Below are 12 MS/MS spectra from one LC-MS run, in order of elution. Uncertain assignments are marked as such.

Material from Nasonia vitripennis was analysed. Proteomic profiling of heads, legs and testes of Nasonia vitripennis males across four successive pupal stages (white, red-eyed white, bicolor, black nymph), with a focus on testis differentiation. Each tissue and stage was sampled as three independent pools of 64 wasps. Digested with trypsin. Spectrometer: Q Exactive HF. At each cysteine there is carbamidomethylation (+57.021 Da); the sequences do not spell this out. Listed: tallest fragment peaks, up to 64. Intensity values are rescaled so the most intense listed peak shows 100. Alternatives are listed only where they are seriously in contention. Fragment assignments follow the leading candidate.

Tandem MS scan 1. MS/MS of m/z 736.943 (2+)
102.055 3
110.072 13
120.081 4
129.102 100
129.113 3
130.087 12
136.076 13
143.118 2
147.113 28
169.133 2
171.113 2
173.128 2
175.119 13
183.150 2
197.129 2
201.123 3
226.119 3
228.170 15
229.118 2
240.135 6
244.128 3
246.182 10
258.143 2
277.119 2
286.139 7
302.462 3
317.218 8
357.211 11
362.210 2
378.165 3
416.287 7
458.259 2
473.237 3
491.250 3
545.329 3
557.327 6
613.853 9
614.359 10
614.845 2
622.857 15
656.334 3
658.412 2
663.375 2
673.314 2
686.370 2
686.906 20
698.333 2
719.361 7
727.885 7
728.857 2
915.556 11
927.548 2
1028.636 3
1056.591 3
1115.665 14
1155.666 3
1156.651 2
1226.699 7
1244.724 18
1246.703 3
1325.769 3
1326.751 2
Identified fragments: y1 at 147.113, y2 at 246.182, y3 at 317.218, y4 at 416.287, y5 at 545.329, y6 at 658.412, y8 at 915.556, y9 at 1028.636, y10 at 1115.665, y11 at 1244.724, y11++ at 622.857, y12++ at 686.906, b2 at 228.170, b3 at 357.211, b5 at 557.327, b6 at 686.370, b8 at 927.548, b9 at 1056.591, b10 at 1155.666, b11 at 1226.699, b11++ at 613.853, b12 at 1325.769, y1-H2O at 129.102, y1-NH3 at 130.087, int VA-CO at 143.118, int VA at 171.113, int SI-CO at 173.128, int SI at 201.123, int EV at 229.118, int KE-H2O at 240.135, int KE at 258.143, int KESI at 458.259, immonium E at 102.055, b11++ isotope at 614.359
Call: VKESIEKLEVAVK via the M+1 peak - high, 99%
Formula: C66H118N16O21 | Protein match: Cysteine--tRNA ligase, cytoplasmic (100117013, A0A7M7G7S0) | Position in protein: 150-162 | Neutral mass: 1471.871 Da (M+1 peak) | Stretches of unproven order: none

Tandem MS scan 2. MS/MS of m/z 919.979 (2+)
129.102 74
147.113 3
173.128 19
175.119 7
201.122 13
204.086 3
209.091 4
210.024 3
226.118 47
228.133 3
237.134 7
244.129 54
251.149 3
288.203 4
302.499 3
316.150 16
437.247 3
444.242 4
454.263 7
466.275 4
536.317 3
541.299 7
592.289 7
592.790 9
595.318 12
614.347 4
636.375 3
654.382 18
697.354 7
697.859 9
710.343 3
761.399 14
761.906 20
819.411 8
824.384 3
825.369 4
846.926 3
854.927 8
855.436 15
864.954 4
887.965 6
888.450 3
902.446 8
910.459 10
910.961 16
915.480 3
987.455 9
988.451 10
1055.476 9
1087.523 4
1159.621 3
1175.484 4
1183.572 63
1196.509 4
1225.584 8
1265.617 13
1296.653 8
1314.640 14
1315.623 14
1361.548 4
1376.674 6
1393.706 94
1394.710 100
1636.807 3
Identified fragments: y1 at 147.113, y3 at 466.275, y4 at 595.318, y5 at 710.343, y6 at 824.384, y7 at 987.455, y9 at 1183.572, y9++ at 592.289, y10 at 1296.653, y11 at 1393.706, y11++ at 697.354, y12++ at 761.399, y13 at 1636.807, b2 at 201.122, b3 at 316.150, b4 at 444.242, b5 at 541.299, b6 at 654.382, y1-H2O at 129.102, y11-NH3 at 1376.674, b6-H2O at 636.375, a2 at 173.128, precursor-NH3++ at 910.459, int LDKP at 454.263, y9++ isotope at 592.790, y11++ isotope at 697.859, y12++ isotope at 761.906, precursor-NH3++ isotope at 910.961, y7 isotope at 988.451, y11 isotope at 1394.710
Call: SLDKPLPVYNDEYRK via the M+2 peak - high, 99%
Formula: C83H129N21O26 | Protein match: La protein homolog (100121050, A0A7M7IYU5) | Position in protein: 144-158 | Neutral mass: 1837.943 Da (M+2 peak) | Stretches of unproven order: S1-L2, P7-V8, Y13-R14

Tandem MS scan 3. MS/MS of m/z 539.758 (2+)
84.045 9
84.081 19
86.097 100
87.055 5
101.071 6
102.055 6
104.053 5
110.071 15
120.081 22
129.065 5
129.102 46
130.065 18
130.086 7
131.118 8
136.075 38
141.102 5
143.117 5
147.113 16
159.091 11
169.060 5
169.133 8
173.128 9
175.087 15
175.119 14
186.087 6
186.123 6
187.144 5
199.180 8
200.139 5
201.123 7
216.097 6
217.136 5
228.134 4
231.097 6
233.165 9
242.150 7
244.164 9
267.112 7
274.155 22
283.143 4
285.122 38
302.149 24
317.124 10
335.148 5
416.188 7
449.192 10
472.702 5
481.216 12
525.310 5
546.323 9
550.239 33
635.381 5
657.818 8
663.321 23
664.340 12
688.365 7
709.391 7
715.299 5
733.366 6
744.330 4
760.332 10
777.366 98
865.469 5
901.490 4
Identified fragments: y1 at 175.119, y2 at 335.148, y3 at 449.192, y4 at 550.239, y5 at 663.321, y6 at 777.366, b2 at 302.149, b3 at 416.188, y4-NH3++ at 267.112, y6-NH3 at 760.332, y7-H2O++ at 481.216, a2 at 274.155, int NL-CO at 200.139, int TN at 216.097, int NL at 228.134, int W[Oxidation]N at 317.124, immonium L/I at 86.097, immonium N at 87.055, immonium W at 159.091
Call: VW[Oxidation]NLTNCR - medium, 75%
Neutral mass: 1077.501 Da

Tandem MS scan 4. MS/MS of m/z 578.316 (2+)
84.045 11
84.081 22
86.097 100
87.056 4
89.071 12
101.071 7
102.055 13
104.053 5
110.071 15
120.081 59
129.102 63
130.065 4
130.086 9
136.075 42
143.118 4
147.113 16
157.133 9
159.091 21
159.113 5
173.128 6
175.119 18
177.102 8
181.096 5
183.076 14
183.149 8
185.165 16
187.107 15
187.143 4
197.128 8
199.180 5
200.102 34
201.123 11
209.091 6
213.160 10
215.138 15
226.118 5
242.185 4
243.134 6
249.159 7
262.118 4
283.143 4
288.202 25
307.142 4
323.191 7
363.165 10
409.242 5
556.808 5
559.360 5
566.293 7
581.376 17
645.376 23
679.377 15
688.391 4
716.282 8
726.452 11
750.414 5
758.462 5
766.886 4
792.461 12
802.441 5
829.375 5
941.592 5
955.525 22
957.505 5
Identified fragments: y1 at 175.119, y2 at 288.202, y4 at 566.293, y5 at 679.377, y6 at 792.461, y7 at 955.525, b2 at 200.102, b3 at 363.165, b2-NH3 at 183.076, immonium Q-NH3 at 84.045, immonium L/I at 86.097, immonium Q at 101.071, immonium Y at 136.075
Call: AQYILYDLR via the M+1 peak - high, 99%
Formula: C54H83N13O15 | Protein match: E3 ubiquitin-protein ligase (A0A7M7LRT0) | Position in protein: 493-501 | Neutral mass: 1154.617 Da (M+1 peak) | Stretches of unproven order: A1-Q2, Y6-D7

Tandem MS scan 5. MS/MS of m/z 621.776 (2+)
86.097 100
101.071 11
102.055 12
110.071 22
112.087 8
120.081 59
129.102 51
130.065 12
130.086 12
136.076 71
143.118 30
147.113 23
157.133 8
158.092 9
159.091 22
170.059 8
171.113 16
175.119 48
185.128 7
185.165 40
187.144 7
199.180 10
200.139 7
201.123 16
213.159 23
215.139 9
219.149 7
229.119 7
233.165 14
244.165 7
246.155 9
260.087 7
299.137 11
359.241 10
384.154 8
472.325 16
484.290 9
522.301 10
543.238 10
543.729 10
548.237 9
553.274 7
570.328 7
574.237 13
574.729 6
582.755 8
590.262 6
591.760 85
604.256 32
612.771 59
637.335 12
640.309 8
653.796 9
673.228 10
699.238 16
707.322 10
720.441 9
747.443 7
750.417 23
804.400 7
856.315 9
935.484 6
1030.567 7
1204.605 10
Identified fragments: y1 at 175.119, y2 at 246.155, y3 at 359.241, y4 at 472.325, b3 at 384.154, y1-NH3 at 158.092, a2 at 299.137, precursor-H2O++ at 612.771, immonium L/I at 86.097, immonium R-NH3 at 112.087, immonium Y at 136.076
Call: YYGAYDLLAR with a calcium ion in place of two protons (+37.947 Da) (unlocalised) - medium, 65%
Neutral mass: 1241.537 Da

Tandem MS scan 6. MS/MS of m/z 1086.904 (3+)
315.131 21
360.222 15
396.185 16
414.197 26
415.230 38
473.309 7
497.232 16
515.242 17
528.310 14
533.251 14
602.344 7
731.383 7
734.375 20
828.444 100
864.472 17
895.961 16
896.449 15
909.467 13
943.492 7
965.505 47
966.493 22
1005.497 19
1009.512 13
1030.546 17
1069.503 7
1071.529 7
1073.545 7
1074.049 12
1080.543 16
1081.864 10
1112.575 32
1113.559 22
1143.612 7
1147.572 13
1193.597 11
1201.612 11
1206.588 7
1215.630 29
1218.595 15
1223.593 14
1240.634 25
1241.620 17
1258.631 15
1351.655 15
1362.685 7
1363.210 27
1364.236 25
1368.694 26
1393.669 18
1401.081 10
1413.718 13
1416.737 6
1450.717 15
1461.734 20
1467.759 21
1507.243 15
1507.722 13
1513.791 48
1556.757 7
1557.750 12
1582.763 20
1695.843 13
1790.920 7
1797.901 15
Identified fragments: y3 at 360.222, y4 at 473.309, y5 at 602.344, y6 at 731.383, y7 at 828.444, y8 at 965.505, y9 at 1112.575, y10 at 1240.634, y11 at 1368.694, y12 at 1467.759, y12++ at 734.375, y13 at 1582.763, y14 at 1695.843, y23++ at 1363.210, y24++ at 1413.718, y26++ at 1513.791, b6 at 533.251, b13 at 1362.685, b14 at 1461.734, b17 at 1790.920, b17++ at 895.961, b19++ at 1009.512, b20++ at 1073.545, b22++ at 1215.630, y10-NH3 at 1223.593, y11-NH3 at 1351.655, y12-NH3 at 1450.717, b4-H2O at 315.131, b5-H2O at 414.197, b6-H2O at 515.242, precursor-H2O+++ at 1080.543, b20++ isotope at 1074.049
Call: GSSTVTPDKDKFVVTLDVQQFHPEEINVK via the M+1 peak - high, 99%
Formula: C145H229N37O48 | Protein match: SHSP domain-containing protein (100120896, A0A7M7H0T4) | Position in protein: 74-102 | Neutral mass: 3257.690 Da (M+1 peak) | Stretches of unproven order: G1-S3, T4-V5, P7-V13, N27-K29

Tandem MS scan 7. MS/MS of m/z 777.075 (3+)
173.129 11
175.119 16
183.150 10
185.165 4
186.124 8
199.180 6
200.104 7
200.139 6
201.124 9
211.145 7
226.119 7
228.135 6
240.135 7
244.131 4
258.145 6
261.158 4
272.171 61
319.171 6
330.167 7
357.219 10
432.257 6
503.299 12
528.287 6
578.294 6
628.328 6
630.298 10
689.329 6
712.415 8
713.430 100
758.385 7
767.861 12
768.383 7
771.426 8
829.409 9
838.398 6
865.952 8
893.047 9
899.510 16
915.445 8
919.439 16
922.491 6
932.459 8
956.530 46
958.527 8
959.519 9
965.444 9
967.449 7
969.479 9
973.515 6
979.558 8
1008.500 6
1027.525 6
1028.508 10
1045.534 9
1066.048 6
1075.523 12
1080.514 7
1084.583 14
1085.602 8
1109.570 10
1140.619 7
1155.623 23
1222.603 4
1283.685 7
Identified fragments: y1 at 175.119, y3 at 319.171, y4 at 432.257, y5 at 503.299, y7 at 713.430, y7++ at 357.219, y8 at 899.510, y9 at 956.530, y10 at 1084.583, y11 at 1155.623, y12 at 1283.685, b8 at 932.459, b9 at 1045.534, b5-NH3 at 630.298, b9-H2O at 1027.525, b9-NH3 at 1028.508, b10-H2O++ at 578.294, int SI-CO at 173.129, int PI-CO at 183.150, int QA at 200.104, int SI at 201.124, int PI at 211.145, int KE-H2O at 240.135, int KE at 258.145
Call: QNFKEPTSIQAQGWPIALSGR via the M+1 peak - high, 99%
Formula: C104H162N30O31 | Neutral mass: 2328.203 Da (M+1 peak) | Stretches of unproven order: Q1-S8, P15-I16, S19-G20

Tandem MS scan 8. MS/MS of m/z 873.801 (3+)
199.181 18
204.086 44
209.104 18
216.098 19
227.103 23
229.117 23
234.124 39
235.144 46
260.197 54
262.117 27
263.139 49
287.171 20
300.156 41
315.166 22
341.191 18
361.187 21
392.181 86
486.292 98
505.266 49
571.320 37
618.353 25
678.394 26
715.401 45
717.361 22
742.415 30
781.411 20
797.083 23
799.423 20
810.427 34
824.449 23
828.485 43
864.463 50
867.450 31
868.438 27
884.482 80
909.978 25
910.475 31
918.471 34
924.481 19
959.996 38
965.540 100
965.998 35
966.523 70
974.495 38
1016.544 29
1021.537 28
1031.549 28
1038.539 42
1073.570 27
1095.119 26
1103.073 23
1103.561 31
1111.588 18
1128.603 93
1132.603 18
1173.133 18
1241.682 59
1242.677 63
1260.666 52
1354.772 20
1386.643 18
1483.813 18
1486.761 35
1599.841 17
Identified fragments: y6 at 810.427, y7 at 867.450, y9++ at 505.266, y17++ at 924.481, y18++ at 959.996, y19++ at 1016.544, y22++ at 1173.133
Call: LCSILLALDAQSPNIAAGVHENRR via the M+1 peak - fairly high, 90%
Formula: C111H188N36O35S | Protein match: S-adenosylmethionine synthase (A0A7M7TDD1) | Position in protein: 111-134 | Neutral mass: 2618.381 Da (M+1 peak) | Stretches of unproven order: L1-C2, S3-L5, L8-I15, V19-R24

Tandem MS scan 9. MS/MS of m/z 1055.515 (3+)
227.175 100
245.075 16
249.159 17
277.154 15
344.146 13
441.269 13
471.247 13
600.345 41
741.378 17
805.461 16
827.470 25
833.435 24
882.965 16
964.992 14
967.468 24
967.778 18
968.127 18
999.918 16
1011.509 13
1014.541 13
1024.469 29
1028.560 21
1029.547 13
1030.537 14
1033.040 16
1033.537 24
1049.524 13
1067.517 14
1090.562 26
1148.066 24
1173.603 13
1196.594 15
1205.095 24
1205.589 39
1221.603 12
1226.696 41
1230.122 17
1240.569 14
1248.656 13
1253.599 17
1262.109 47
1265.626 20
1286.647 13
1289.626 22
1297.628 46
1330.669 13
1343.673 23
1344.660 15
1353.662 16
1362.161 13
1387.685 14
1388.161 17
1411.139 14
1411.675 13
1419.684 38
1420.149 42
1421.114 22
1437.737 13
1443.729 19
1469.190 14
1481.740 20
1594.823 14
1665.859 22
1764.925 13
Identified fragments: y6 at 805.461, y8 at 1067.517, y12 at 1481.740, y12++ at 741.378, y13 at 1594.823, y14 at 1665.859, y14++ at 833.435, y15 at 1764.925, y15++ at 882.965, y18++ at 1033.040, y19++ at 1090.562, y20++ at 1148.066, y21++ at 1205.095, y22++ at 1262.109, y23++ at 1297.628, y24++ at 1362.161, y26++ at 1469.190, b2 at 227.175, b4 at 441.269, y22-NH3++ at 1253.599, y23-CH4SO++ at 1265.626, y25-NH3++ at 1411.139, precursor-NH3+++ at 1049.524, int DE at 245.075, int VDE at 344.146, y18++ isotope at 1033.537, y21++ isotope at 1205.589
Call: LLVDEANNDDNSVVALSQAKM[Oxidation]DELQLFR via the M+1 peak - fairly high, 90%
Formula: C134H219N37O49S | Protein match: vesicle-fusing ATPase (A0A7M7G6V3) | Position in protein: 24-51 | Neutral mass: 3163.523 Da (M+1 peak) | Stretches of unproven order: V3-D4, N11-V13, S17-K20, M21-D22, E23-R28

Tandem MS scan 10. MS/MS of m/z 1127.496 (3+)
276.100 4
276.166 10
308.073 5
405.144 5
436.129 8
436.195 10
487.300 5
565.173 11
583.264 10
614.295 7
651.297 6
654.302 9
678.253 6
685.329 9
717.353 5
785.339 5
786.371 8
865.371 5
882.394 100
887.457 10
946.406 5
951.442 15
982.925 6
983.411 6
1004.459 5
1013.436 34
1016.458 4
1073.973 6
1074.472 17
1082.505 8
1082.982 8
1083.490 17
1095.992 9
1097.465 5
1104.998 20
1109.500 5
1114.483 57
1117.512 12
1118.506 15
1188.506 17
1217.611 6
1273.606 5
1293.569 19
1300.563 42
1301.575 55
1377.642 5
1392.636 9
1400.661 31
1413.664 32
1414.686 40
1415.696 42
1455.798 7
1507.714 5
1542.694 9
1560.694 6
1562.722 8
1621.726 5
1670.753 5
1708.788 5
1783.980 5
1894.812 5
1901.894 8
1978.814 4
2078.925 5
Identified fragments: y2 at 276.166, y3 at 436.195, y4 at 583.264, y5 at 654.302, y6 at 785.339, y7 at 882.394, y8 at 1013.436, y9 at 1114.483, y10 at 1300.563, y11 at 1413.664, y12 at 1542.694, y13 at 1670.753, b5 at 614.295, b6 at 685.329, b7 at 786.371, b8 at 946.406, b10 at 1074.472, b11 at 1188.506, b12 at 1301.575, b12++ at 651.297, b13 at 1400.661, b14 at 1560.694, b17++ at 982.925, y7-NH3 at 865.371, y9-NH3 at 1097.465, a12 at 1273.606, int M[Oxidation]Q at 276.100, int CM[Oxidation] at 308.073, int M[Oxidation]QE at 405.144, int CM[Oxidation]Q at 436.129, int CM[Oxidation]QE at 565.173
Call: YIEHAATCGANIVCM[Oxidation]QELWTMPMAFCTR via the M+3 peak - fairly high, 95%
Formula: C144H221N39O43S6 | Protein match: Beta-ureidopropionase (100113520, A0A7M7G525) | Position in protein: 97-124 | Neutral mass: 3379.466 Da (M+3 peak) | Stretches of unproven order: Y1-A5, G9-A10, T27-R28

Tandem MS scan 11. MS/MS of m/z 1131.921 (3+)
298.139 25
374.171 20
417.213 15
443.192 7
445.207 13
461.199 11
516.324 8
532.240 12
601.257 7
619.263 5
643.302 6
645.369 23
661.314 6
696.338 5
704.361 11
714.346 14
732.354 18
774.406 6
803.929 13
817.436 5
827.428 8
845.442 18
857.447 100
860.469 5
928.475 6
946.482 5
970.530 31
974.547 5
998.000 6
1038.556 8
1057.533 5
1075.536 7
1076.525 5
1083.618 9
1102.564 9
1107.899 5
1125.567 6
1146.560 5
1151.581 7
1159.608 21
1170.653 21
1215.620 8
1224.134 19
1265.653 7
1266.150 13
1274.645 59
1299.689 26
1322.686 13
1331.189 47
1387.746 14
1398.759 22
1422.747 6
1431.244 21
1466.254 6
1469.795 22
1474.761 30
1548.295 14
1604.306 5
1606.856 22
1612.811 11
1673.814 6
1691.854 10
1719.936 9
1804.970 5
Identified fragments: y4 at 516.324, y5 at 645.369, y7 at 857.447, y8 at 970.530, y9 at 1083.618, y10 at 1170.653, y11 at 1299.689, y12 at 1398.759, y13 at 1469.795, y14 at 1606.856, y14++ at 803.929, y15 at 1719.936, y15++ at 860.469, y18++ at 1038.556, y20++ at 1159.608, y21++ at 1224.134, y22++ at 1274.645, y23++ at 1331.189, y24++ at 1387.746, y25++ at 1431.244, y26++ at 1474.761, y27++ at 1548.295, y28++ at 1612.811, y29+++ at 1107.899, b3 at 298.139, b4 at 445.207, b5 at 532.240, b6 at 619.263, b7 at 732.354, b8 at 845.442, b9 at 946.482, b10 at 1075.536, b15 at 1673.814, b18++ at 998.000, y21-NH3++ at 1215.620, y22-H2O++ at 1265.653, y22-NH3++ at 1266.150, y23-NH3++ at 1322.686, y25-NH3++ at 1422.747, y26-NH3++ at 1466.254, y28-NH3++ at 1604.306, b6-H2O at 601.257, b7-H2O at 714.346, b8-H2O at 827.428, b9-H2O at 928.475, b10-H2O at 1057.533, b21-H2O++ at 1146.560, a4 at 417.213, a7 at 704.361, precursor-H2O+++ at 1125.567, int PEF at 374.171, int PEFS at 461.199, int PEFSSL at 661.314
Call: APEFSSLLTENQENIIHAVESIIPDENRVK via the M+1 peak - high, 99%
Formula: C148H238N40O51 | Protein match: Uncharacterized protein (A0A7M7Q3P4) | Position in protein: 994-1023 | Neutral mass: 3392.741 Da (M+1 peak) | Stretches of unproven order: N11-Q12, E13-I15, P24-D25, N27-K30

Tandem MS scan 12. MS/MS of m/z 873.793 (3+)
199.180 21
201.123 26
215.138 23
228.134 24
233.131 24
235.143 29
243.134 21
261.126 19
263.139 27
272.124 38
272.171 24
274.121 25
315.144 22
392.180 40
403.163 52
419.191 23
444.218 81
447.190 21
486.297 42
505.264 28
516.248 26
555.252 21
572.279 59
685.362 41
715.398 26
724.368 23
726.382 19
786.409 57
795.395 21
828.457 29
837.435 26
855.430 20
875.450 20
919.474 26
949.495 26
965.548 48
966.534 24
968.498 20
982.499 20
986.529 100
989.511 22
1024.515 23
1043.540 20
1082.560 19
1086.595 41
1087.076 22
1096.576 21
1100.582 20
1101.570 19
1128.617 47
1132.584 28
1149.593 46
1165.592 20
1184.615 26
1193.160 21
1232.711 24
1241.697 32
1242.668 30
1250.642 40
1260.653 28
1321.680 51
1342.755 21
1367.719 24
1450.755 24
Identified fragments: y4 at 444.218, y5 at 572.279, y6 at 685.362, y7 at 786.409, y9 at 986.529, y10 at 1149.593, y11 at 1250.642, y12 at 1321.680, y19++ at 1043.540, b3 at 272.124, b4 at 419.191, b10 at 1082.560, b13 at 1367.719, y5-NH3 at 555.252, y8-H2O at 855.430, y9-H2O at 968.498, y10-NH3 at 1132.584, b11-H2O at 1165.592, b14-H2O at 1450.755, b14-NH3++ at 726.382
Call: AAEFLNVTVHTLATYLSTLQGPDR via the M+2 peak - high, 98%
Formula: C117H185N31O37 | Neutral mass: 2618.357 Da (M+2 peak) | Stretches of unproven order: A1-E3, N6-H10, T11-L12, L16-S17, G21-R24